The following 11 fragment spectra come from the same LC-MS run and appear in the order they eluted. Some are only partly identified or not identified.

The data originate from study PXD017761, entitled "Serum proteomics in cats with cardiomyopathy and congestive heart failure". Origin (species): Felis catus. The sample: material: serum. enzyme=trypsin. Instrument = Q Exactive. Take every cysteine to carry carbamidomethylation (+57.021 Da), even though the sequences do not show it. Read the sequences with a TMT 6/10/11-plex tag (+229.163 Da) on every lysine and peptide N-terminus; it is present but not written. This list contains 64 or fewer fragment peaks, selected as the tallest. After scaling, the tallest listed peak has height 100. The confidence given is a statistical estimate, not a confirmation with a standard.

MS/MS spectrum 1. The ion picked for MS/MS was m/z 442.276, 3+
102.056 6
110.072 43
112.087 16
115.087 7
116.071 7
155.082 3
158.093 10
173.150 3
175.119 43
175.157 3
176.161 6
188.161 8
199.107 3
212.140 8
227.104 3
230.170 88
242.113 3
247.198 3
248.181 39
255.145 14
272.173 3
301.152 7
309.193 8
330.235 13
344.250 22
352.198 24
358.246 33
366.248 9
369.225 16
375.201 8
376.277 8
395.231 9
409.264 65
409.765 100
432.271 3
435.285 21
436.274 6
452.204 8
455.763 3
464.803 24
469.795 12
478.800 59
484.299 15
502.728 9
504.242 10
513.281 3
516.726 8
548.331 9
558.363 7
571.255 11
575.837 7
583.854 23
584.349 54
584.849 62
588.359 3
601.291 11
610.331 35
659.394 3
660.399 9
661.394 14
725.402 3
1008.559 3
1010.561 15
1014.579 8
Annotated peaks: 175.119 [y1 +R], 272.173 [y2 +P], 369.225 [y3 +P], 513.281 [y5 +GS], 610.331 [y6 +P], 484.299 [y7 2+ +K], 358.246 [b2 2+ +QK], 435.285 [b4 2+ +PG], 478.800 [b5 2+ +S], 158.093 [y1-NH3], 255.145 [y2-NH3], 352.198 [y3-NH3], 469.795 [b5-H2O 2+], 330.235 [a1], 436.274 [prec-H2O 3+], 242.113 [internal PGS], 112.087 [Imm-R-NH3], 230.170 [tag ion]
Sequences that fit:
  QKPGSPPR | 99%
Share of listed intensity explained: 38%
Bond coverage: 7 of 7
Precursor neutral mass: 1323.806 Da

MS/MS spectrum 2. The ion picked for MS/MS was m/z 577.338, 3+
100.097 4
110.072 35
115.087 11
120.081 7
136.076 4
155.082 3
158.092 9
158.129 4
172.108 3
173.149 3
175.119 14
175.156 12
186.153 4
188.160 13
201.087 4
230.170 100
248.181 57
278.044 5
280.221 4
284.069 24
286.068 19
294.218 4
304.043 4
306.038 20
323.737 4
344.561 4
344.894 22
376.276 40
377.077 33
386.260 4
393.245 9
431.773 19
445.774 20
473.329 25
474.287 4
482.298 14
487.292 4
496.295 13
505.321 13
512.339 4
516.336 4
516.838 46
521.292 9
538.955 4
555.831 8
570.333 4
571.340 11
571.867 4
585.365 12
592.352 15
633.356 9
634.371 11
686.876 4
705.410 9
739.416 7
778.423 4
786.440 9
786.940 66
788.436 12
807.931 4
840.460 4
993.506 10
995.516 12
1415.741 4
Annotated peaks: 376.276 [y1 +K], 505.321 [y2 +E], 592.352 [y3 +S], 739.416 [y4 +F], 840.460 [y5 +T], 294.218 [b1 2+ +K], 445.774 [b4 2+ +SSE], 496.295 [b5 2+ +T], 487.292 [b5-H2O 2+], 571.340 [prec-H2O 3+], 120.081 [Imm-F], 230.170 [tag ion]
Sequences that fit:
  KSSETFSEK | 99%
Share of listed intensity explained: 27%
Bond coverage: 6 of 8
From protein: Pregnancy zone protein-like (PZP, A0ABI7YCX2)
Precursor neutral mass: 1728.992 Da

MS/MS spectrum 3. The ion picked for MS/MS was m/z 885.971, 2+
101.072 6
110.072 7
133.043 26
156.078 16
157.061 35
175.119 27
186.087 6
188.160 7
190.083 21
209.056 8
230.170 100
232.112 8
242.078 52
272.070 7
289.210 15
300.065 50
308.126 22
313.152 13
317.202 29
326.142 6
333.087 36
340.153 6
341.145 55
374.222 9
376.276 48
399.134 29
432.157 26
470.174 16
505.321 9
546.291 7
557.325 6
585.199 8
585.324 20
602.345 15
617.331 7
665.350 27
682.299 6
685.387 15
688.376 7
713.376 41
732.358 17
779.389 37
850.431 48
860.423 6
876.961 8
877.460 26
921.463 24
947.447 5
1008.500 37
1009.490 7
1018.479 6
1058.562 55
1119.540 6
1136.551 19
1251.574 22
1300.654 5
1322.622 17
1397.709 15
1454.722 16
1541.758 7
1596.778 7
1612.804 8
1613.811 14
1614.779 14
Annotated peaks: 175.119 [y1 +R], 688.376 [y7], 1058.562 [y11], 1300.654 [y13 +NQ], 1397.709 [y14 +P], 1454.722 [y15 +G], 317.202 [b1 +S], 374.222 [b2 +G], 585.324 [b4 +PN], 713.376 [b5 +Q], 289.210 [a1], 557.325 [a4], 876.961 [prec-H2O 2+], 877.460 [prec-NH3 2+], 313.152 [internal QPS], 101.072 [Imm-Q], 230.170 [tag ion]
Sequences that fit:
  SGPNQPSSVSGALGQR | 90%
Share of listed intensity explained: 31%
Bond coverage: 7 of 15
Precursor neutral mass: 1769.927 Da

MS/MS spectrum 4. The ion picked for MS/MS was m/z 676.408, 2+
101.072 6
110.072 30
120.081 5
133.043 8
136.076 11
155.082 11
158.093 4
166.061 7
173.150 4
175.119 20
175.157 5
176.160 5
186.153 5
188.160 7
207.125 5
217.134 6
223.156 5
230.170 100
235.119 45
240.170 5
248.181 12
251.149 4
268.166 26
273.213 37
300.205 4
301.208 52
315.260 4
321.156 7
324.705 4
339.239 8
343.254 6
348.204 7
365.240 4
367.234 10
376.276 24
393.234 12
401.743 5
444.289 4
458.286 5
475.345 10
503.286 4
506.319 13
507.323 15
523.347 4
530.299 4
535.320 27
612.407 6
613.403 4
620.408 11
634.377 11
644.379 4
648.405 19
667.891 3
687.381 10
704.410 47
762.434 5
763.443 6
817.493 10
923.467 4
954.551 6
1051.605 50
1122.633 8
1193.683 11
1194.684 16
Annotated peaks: 175.119 [y1 +R], 704.410 [y6], 817.493 [y7 +I], 954.551 [y8 +H], 1051.605 [y9 +P], 301.208 [b1 +A], 535.320 [b3 +PH], 648.405 [b4 +I], 401.743 [b6 2+ +PG], 458.286 [b7 2+ +L], 158.093 [y1-NH3], 321.156 [y2-NH3], 687.381 [y6-NH3], 273.213 [a1], 507.323 [a3], 620.408 [a4], 667.891 [prec-NH3 2+], 155.082 [internal PG], 207.125 [internal PH-CO], 223.156 [internal HI-CO], 235.119 [internal PH], 251.149 [internal HI], 268.166 [internal IPG], 348.204 [internal PHI], 367.234 [internal PGLV], 530.299 [internal PGLVY], 110.072 [Imm-H], 136.076 [Imm-Y], 230.170 [tag ion]
Sequences that fit:
  APHIPGLVYR | 99%
Share of listed intensity explained: 70%
Bond coverage: 7 of 9
From protein: Alpha-2-HS-glycoprotein (AHSG, A0ABI7YYG7)
Precursor neutral mass: 1350.801 Da

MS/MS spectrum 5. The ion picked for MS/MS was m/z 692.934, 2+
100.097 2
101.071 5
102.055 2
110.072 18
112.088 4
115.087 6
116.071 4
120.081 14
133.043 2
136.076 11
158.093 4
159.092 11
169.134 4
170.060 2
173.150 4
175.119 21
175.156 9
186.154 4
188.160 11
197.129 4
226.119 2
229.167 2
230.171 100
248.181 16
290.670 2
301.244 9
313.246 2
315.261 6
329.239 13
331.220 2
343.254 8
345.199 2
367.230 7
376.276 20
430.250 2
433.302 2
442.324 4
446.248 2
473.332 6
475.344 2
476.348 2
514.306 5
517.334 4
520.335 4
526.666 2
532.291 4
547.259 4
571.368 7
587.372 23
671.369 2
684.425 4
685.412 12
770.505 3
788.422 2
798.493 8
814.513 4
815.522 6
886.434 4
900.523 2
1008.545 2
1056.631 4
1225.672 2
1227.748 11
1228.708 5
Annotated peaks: 376.276 [y1 +K], 587.372 [y3 +PN], 1056.631 [y7], 329.239 [b1 +V], 442.324 [b2 +L], 571.368 [b3 +E], 685.412 [b4 +N], 798.493 [b5 +L], 301.244 [a1], 770.505 [a5], 684.425 [prec-NH3 2+], 102.055 [Imm-E], 230.171 [tag ion]
Sequences that fit:
  VLENLPNK | 98%
Share of listed intensity explained: 45%
Bond coverage: 6 of 7
From protein: Serotransferrin (TF, A0ABI7XZV6)
Precursor neutral mass: 1383.853 Da

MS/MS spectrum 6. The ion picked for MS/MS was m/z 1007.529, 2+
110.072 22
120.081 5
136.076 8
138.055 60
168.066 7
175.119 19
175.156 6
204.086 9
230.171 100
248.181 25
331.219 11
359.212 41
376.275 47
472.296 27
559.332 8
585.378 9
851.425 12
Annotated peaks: 376.275 [y1 +K], 359.212 [b1 +E], 472.296 [b2 +L], 559.332 [b3 +S], 331.219 [a1], 136.076 [Imm-Y], 230.171 [tag ion]
Sequences that fit:
  ELSYESLEDLNDK at M+1 | 90%
Share of listed intensity explained: 58%
Bond coverage: 4 of 12
From protein: Complement C5 (C5, A0ABI7X0N2)
Precursor neutral mass: 2013.043 Da (M+1 peak)

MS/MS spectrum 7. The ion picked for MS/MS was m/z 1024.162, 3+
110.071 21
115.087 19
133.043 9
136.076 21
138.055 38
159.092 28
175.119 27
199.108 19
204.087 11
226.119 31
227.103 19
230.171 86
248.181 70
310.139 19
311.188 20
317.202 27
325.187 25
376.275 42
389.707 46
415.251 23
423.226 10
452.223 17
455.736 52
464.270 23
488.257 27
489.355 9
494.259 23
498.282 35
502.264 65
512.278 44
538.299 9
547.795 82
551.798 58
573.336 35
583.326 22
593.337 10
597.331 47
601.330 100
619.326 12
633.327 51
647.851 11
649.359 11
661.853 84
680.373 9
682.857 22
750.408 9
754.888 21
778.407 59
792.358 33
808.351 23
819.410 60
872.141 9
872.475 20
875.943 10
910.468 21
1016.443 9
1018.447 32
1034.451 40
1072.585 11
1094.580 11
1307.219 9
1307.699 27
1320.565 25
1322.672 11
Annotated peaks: 175.119 [y1 +R], 452.223 [y3 +NY], 792.358 [y6 +PEN], 1034.451 [y8 +P[Oxidation]E], 1320.565 [y11 +TGQ], 317.202 [b1 +S], 464.270 [b2 +F], 601.330 [b3 +H], 910.468 [b6 +PPD], 455.736 [b6 2+], 512.278 [b7 2+ +I], 1094.580 [b8 +A], 547.795 [b8 2+], 597.331 [b9 2+ +V], 1322.672 [b10 +E], 661.853 [b10 2+], 754.888 [b11 2+ +W], 819.410 [b12 2+ +E], 875.943 [b13 2+ +I], 1016.443 [y8-H2O], 583.326 [b3-H2O], 680.373 [b4-H2O], 573.336 [a3], 199.108 [internal EP-CO], 227.103 [internal EP], 310.139 [internal PPD], 423.226 [internal PPDI], 494.259 [internal PPDIA], 110.071 [Imm-H], 136.076 [Imm-Y], 159.092 [Imm-W], 230.171 [tag ion]
Sequences that fit:
  SFHPPDIAVEWEITGQP[Oxidation]EPENNYR | 40%
  SFHPPDIAVEWEITGQPEP[Oxidation]ENNYR | 30%
Precursor neutral mass: 3069.464 Da

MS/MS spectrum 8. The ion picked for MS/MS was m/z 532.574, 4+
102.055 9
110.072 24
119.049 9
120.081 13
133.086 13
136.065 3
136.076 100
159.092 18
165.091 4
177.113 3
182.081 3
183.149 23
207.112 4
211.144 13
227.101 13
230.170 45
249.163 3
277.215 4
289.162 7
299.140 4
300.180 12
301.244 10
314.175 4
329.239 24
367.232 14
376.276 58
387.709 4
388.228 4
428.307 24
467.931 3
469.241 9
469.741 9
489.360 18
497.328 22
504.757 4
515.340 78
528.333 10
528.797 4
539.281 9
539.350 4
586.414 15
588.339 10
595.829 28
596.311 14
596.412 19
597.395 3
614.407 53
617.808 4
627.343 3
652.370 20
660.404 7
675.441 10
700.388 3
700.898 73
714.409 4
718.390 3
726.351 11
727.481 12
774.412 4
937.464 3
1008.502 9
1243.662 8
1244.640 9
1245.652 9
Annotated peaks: 376.276 [y1 +K], 489.360 [y2 +L], 675.441 [y3 +W], 539.281 [y6 2+ +HQD[Cation:Na]], 595.829 [y7 2+ +L], 652.370 [y8 2+ +I], 700.898 [y9 2+ +P], 329.239 [b1 +V], 428.307 [b2 +V], 515.340 [b3 +S], 614.407 [b4 +V], 497.328 [b3-H2O], 301.244 [a1], 586.414 [a4], 183.149 [internal LP-CO], 211.144 [internal LP], 726.351 [internal PILHQD[Cation:Na]], 110.072 [Imm-H], 159.092 [Imm-W], 230.170 [tag ion]
Sequences that fit:
  VVSVLPILHQDWLK, carrying a sodium ion in place of a proton (+21.982 Da) at an undetermined site | 90%
Precursor neutral mass: 2126.267 Da

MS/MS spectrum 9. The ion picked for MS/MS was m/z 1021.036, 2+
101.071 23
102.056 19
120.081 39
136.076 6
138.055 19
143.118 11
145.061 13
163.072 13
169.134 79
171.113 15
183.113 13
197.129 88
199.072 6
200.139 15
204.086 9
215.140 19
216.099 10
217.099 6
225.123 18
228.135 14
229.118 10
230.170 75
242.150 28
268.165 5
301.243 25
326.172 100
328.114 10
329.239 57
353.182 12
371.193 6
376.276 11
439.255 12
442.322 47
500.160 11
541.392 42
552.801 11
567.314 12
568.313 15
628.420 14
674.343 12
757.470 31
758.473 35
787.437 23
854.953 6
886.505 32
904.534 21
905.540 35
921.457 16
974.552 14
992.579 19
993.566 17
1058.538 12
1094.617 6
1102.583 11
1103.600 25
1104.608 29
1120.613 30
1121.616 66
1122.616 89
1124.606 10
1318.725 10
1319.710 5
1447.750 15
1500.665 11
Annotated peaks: 163.072 [y2 +GS], 921.457 [y9], 1500.665 [y14], 329.239 [b1 +V], 442.322 [b2 +L], 541.392 [b3 +V], 628.420 [b4 +S], 757.470 [b5 +E], 904.534 [b6 +F], 1120.613 [b8 +SE], 145.061 [y2-H2O], 216.099 [y3-H2O], 1102.583 [b8-H2O], 301.243 [a1], 228.135 [internal VAG], 326.172 [internal EPV], 101.071 [Imm-Q], 102.056 [Imm-E], 120.081 [Imm-F], 230.170 [tag ion]
Sequences that fit:
  VLVSEFSEPVELQVAGS, carrying a sodium ion in place of a proton (+21.982 Da) at an undetermined site | 90%
From protein: Ig-like domain-containing protein (A1BG, A0ABI8APP3)
Precursor neutral mass: 2040.057 Da

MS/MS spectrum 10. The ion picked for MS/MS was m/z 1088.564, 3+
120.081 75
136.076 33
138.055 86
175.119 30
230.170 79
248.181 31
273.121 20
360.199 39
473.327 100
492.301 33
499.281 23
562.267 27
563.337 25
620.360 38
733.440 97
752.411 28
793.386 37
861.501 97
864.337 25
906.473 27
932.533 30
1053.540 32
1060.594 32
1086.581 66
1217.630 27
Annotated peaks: 175.119 [y1 +R], 360.199 [y3 +AN], 1086.581 [y10], 1217.630 [y11 +M], 492.301 [b2 +YV], 563.337 [b3 +A], 620.360 [b4 +G], 733.440 [b5 +I], 861.501 [b6 +Q], 932.533 [b7 +A], 1060.594 [b8 +Q], 273.121 [y5-NH3 2+], 499.281 [y9-H2O 2+], 136.076 [Imm-Y], 230.170 [tag ion]
Sequences that fit:
  YVAGIQAQGGTNINDAMLMAVQLLSN[Deamidated]ANR | 80%
  YVAGIQAQGGTNINDAMLMAVQLLSNAN[Deamidated]R | 5%
From protein: Inter-alpha-trypsin inhibitor heavy chain 4 (ITIH4, A0ABI7XZM6)
Precursor neutral mass: 3262.670 Da

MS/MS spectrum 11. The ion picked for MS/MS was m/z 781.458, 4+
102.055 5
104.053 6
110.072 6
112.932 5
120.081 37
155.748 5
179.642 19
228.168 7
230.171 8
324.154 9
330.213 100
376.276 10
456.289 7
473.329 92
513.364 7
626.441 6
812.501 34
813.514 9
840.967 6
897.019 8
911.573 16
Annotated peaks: 376.276 [y1 +K], 473.329 [y2 +P], 897.019 [y14 2+], 513.364 [b3 +GLL], 626.441 [b4 +I], 812.501 [b6 +GE], 911.573 [b7 +V], 102.055 [Imm-E], 104.053 [Imm-M], 110.072 [Imm-H], 230.171 [tag ion]
Sequences that fit:
  GLLIGEVMSTVLSQEGIDILTHLPK at M+1 | 90%
Share of listed intensity explained: 49%
Bond coverage: 7 of 24
From protein: Complement C5 (C5, A0ABI7X0N2)
Precursor neutral mass: 3121.803 Da (M+1 peak)